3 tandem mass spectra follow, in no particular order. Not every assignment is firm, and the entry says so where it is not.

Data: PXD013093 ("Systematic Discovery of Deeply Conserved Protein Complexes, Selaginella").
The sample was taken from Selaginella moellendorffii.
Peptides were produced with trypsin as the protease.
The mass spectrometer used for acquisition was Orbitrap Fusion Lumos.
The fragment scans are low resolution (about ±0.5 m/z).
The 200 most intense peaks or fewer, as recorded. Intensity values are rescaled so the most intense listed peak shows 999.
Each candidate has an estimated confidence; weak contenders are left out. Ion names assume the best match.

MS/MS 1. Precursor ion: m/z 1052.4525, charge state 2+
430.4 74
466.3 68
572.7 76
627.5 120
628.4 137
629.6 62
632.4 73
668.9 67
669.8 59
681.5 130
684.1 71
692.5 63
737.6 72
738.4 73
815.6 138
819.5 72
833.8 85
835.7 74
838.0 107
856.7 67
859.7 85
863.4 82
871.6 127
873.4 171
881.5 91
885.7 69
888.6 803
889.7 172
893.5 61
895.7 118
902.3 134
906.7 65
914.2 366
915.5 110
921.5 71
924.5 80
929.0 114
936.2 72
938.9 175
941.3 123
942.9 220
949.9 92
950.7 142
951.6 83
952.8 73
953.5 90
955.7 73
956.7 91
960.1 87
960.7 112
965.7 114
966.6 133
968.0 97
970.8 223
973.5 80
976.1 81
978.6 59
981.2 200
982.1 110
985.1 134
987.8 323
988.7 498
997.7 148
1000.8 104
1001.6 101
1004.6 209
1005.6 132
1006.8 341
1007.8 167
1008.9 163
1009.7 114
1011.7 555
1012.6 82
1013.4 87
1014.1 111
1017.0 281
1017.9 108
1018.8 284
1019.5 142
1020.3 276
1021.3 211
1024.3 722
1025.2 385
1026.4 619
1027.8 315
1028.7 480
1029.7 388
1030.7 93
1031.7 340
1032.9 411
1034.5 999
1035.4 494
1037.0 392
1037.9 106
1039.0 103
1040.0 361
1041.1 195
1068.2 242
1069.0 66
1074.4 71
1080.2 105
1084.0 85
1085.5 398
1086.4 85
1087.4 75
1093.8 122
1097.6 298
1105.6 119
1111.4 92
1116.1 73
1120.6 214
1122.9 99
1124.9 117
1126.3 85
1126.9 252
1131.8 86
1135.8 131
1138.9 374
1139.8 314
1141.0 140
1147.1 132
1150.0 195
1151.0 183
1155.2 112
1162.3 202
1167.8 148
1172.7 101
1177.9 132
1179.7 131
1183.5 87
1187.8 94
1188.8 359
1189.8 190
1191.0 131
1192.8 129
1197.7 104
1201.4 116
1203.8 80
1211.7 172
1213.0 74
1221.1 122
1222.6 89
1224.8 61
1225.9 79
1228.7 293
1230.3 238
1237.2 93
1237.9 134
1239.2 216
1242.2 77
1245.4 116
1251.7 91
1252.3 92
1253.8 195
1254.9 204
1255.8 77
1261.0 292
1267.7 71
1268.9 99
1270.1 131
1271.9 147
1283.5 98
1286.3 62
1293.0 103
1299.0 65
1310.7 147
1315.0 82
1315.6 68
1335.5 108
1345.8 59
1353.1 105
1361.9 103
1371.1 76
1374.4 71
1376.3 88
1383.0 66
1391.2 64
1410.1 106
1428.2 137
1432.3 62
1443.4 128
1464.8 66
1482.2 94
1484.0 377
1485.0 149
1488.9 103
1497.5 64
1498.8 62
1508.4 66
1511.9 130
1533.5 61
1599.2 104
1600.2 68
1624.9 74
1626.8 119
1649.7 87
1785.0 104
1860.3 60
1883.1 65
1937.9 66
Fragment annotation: 888.6 y8 | 1484.0 y13 | 1138.9 y10 | 1139.8 y10+i | 1253.8 y11 | 889.7 y8+i | 1485.0 y13+i | 628.4 y6 | 965.7 b9 | 1785.0 b16 | 1197.7 b11-H2O | 856.7 y15²⁺ | 1383.0 y12 | 1883.1 b17-NH3 | 629.6 y6+i
Candidate sequences:
* YNGGLDTEDSYPYTAHDGK at M+1, less likely, 25%

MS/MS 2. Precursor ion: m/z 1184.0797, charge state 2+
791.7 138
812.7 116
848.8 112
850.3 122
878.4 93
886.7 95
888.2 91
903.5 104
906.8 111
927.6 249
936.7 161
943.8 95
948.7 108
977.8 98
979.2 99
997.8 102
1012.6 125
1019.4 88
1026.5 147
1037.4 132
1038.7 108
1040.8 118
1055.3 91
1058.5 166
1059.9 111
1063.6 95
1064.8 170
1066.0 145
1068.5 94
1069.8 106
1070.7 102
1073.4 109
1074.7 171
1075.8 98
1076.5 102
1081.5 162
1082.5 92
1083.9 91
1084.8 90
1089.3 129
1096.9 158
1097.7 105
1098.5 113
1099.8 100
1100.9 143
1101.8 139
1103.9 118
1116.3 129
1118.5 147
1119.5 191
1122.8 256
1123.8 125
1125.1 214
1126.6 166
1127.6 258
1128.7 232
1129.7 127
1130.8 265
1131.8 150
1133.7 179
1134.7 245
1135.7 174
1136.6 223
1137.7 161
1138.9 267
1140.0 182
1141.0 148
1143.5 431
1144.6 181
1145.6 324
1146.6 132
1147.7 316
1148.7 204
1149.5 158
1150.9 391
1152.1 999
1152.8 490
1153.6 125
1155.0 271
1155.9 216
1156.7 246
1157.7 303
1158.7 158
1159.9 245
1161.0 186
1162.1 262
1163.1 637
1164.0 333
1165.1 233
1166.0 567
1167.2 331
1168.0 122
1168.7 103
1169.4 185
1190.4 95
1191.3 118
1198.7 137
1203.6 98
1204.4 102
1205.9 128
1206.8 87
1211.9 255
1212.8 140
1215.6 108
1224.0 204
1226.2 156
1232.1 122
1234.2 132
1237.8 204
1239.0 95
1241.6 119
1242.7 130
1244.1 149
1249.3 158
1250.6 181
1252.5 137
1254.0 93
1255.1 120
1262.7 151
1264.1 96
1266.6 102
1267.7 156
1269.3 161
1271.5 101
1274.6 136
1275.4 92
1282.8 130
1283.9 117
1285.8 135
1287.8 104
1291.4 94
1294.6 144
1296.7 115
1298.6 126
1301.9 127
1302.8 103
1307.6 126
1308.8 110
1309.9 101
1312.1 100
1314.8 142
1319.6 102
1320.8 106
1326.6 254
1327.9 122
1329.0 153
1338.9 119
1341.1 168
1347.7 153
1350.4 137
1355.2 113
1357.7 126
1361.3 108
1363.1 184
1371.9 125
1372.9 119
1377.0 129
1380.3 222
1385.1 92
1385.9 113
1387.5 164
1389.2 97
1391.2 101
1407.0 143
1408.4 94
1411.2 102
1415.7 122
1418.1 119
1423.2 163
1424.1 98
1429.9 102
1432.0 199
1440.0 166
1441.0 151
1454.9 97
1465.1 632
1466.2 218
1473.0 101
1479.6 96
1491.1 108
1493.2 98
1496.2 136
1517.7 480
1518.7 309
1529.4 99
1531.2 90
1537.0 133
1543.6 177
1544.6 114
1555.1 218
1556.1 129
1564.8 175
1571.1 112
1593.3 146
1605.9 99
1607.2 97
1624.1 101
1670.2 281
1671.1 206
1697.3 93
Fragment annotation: 1326.6 y12 | 927.6 b9 | 1064.8 y10 | 812.7 b8
Candidate sequences:
* LPSGQTIDDLDM[Oxidation]SESFGLTVPK at M+1, less likely, 35%

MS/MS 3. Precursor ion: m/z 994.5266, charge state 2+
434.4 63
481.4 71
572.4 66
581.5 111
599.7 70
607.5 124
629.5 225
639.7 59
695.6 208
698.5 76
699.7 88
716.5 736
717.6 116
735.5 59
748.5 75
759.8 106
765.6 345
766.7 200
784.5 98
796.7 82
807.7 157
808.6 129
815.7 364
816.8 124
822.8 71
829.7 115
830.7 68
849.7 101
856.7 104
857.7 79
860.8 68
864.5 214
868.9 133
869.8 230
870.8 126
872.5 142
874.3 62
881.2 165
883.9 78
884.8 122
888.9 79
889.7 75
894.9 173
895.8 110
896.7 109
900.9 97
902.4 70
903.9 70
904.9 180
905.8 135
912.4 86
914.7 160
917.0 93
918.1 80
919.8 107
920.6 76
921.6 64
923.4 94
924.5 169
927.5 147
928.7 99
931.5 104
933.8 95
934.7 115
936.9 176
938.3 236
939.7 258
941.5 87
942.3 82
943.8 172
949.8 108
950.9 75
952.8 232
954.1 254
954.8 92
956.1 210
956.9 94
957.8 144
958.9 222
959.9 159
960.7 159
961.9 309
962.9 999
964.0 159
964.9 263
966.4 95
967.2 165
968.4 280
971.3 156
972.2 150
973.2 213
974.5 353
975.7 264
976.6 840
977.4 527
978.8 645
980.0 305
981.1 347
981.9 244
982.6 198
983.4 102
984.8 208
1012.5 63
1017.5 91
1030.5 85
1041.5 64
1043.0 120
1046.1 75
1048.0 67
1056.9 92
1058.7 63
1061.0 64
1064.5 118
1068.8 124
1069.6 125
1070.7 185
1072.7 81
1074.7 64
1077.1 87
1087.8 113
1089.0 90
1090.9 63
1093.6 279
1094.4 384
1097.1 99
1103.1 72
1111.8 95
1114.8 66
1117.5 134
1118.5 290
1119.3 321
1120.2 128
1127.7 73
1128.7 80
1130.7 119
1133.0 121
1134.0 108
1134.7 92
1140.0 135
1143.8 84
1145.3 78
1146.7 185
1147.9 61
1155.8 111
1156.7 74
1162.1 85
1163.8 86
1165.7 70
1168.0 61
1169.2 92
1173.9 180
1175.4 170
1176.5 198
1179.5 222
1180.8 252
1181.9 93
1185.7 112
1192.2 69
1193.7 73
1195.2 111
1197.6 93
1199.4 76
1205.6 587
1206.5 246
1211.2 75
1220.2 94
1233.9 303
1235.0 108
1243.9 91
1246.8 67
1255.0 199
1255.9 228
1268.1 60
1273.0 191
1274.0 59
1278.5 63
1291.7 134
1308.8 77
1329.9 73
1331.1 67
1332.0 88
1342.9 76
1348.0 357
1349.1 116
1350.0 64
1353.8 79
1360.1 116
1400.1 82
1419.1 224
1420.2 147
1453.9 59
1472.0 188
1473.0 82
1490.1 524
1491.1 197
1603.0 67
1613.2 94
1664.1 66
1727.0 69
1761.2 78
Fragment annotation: 716.5 y7 | 1490.1 y14 | 815.7 y8 | 1348.0 y12 | 1233.9 y11 | 629.5 y6 | 1419.1 y13 | 1491.1 y14+i | 1273.0 b12 | 1173.9 b11 | 914.7 y9 | 1420.2 y13+i | 816.8 y8+i | 1133.0 y10 | 717.6 y7+i | 1349.1 y12+i | 1155.8 b11-H2O | 1134.0 y10+i | 1235.0 y11+i | 856.7 b9 | 1613.2 b16 | 1761.2 y17 | 1342.9 b13-NH3 | 1329.9 y12-H2O | 481.4 b5-H2O | 1603.0 y15 | 1331.1 y12-H2O+i | 1114.8 y10-H2O | 572.4 y5 | 1074.7 b10 | 1274.0 b12+i
Candidate sequences:
* VQASIAANTW[Dioxidation]VVSGPVQTK, highly likely, 90%